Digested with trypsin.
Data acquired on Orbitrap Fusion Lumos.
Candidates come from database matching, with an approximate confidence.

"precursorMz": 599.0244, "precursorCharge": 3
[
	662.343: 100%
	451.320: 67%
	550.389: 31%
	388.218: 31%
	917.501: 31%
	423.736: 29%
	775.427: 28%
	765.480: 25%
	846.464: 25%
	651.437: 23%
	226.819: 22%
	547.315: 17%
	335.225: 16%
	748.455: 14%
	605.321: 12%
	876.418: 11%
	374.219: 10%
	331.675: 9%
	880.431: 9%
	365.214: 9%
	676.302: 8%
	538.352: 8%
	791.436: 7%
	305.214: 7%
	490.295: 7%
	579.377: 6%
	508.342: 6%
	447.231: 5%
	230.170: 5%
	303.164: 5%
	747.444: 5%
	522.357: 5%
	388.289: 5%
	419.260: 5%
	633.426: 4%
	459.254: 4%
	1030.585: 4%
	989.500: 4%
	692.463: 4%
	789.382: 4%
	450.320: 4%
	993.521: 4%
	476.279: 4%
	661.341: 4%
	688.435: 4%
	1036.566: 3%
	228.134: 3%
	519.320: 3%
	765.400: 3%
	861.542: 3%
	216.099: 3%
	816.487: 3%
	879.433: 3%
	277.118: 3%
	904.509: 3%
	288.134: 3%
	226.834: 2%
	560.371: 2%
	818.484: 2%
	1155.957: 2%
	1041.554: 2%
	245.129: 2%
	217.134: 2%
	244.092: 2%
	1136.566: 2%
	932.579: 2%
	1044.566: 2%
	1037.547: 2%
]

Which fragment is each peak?
451.320 → y1
550.389 → y2
651.437 → y3
765.480 → y4
419.260 → b2
490.295 → b3
605.321 → b4
662.343 → b5
775.427 → b6
846.464 → b7
917.501 → b8
1030.585 → b9
633.426 → y3-18
748.455 → y4-17
861.542 → y5-17
932.579 → y6-17
216.099 → internal NT
228.134 → internal IN
244.092 → internal GAD
305.214 → whole tag

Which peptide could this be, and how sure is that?
1. [TMTpro]-GGADGIAAINTVK[TMTpro], near certain, 99%

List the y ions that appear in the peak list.
y1, y2, y3 and y4.

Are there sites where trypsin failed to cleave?
None were missed.

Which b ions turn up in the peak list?
b2, b3, b4, b5, b6, b7, b8 and b9.